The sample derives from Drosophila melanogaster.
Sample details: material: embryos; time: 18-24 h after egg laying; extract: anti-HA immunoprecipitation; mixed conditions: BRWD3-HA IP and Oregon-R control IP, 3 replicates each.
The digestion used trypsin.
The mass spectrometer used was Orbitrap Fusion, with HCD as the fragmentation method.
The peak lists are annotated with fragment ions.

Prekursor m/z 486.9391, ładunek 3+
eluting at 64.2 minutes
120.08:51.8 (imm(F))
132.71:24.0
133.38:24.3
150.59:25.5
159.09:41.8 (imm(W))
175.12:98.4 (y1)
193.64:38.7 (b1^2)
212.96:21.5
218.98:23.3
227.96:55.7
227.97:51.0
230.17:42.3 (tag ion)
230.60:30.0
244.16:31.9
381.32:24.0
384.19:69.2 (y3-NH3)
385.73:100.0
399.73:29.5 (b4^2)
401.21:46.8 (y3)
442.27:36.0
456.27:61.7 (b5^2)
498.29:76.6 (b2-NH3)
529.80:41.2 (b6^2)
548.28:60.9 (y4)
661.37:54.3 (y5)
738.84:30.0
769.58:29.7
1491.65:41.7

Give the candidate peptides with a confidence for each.
[TMT6plex]-REPWLFPER
Conf.: secure, 99%

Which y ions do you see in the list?
y1, y3, y4 and y5.